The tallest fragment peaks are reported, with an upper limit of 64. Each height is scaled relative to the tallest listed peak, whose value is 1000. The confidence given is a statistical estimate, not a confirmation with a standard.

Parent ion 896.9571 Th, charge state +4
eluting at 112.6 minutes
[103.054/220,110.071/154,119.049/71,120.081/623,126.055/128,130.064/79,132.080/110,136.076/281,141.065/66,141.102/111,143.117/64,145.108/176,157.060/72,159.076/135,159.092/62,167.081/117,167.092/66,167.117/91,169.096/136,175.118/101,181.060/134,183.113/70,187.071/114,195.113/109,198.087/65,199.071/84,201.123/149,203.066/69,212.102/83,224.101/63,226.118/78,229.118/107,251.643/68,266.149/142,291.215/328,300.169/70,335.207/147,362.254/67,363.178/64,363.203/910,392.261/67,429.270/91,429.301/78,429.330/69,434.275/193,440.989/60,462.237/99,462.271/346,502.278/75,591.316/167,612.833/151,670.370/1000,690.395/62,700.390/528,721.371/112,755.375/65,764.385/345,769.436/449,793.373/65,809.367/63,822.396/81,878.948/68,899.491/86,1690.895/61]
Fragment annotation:
175.118 → y1
700.390 → y6
612.833 → y11^2
764.385 → y14^2
502.278 → b3
670.370 → b5
769.436 → b6
755.375 → y14-18^2
266.149 → PPA internal
363.203 → PPPA internal
462.271 → PPPAV internal
591.316 → PPPAVE internal
110.071 → imm(H)
120.081 → imm(F)
136.076 → imm(Y)
145.108 → intact tag
Potential peptides:
1) [+144.1021]-YPPPAVESDAADIVFLIDSSEGVRPDGFAHIR	weak

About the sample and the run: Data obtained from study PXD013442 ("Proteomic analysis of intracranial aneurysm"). The sample analysed here came from Homo sapiens. The study examines the proteomic basis of intracranial aneurysm formation, rupture and subsequent cerebral vasospasm. Pooled brain vessel tissue and serum from three patient subgroups with intracranial aneurysm and a control group without cerebrovascular disorder were compared by iTRAQ labelling, with each run holding all four groups. Sample conditions: material: brain vessel tissue; groups in itraq mix: control and three intracranial aneurysm subgroups (pooled). enzyme=trypsin. Acquisition details: instrument LTQ Orbitrap, fragmentation HCD.